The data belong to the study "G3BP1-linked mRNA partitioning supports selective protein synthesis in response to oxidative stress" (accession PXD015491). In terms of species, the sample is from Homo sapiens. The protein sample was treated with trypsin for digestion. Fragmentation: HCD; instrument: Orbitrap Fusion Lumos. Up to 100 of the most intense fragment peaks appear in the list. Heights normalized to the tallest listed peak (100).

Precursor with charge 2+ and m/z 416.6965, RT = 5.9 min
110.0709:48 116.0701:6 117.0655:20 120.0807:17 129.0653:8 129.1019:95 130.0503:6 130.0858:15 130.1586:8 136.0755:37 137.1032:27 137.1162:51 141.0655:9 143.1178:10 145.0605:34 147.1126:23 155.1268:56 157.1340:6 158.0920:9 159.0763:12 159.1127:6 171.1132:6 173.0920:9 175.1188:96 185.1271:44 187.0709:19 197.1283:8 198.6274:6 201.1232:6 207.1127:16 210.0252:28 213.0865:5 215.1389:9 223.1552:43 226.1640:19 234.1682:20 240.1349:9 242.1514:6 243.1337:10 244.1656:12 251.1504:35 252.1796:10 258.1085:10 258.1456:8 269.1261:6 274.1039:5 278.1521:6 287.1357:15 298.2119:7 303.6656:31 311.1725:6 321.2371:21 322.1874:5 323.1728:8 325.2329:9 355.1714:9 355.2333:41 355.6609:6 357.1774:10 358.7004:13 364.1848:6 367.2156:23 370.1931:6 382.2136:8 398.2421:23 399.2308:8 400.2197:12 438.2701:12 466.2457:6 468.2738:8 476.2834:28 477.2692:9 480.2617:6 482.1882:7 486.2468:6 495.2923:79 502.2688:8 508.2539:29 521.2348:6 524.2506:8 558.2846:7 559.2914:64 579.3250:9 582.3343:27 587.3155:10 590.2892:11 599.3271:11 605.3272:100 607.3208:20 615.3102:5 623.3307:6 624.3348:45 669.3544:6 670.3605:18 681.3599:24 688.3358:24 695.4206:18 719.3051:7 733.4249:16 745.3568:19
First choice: SGEGM(+15.99)GIR(+10.01)
P(correct): 90%
Not ruled out: none in contention
Mass error: +0.0 ppm; Bond coverage: 7 of 7; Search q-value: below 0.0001; Protein's organism: Homo sapiens; Residues the ladder does not order: none
What each peak is: 185.1271 = y(1) | 298.2119 = y(2) | 355.2333 = y(3) | 502.2688 = y(4) | 559.2914 = y(5) | 688.3358 = y(6) | 745.3568 = y(7) | 145.0605 = b(2) | 274.1039 = b(3) | 438.2701 = y(4)-CH4SO | 495.2923 = y(5)-CH4SO | 624.3348 = y(6)-CH4SO | 681.3599 = y(7)-CH4SO | 117.0655 = a(2)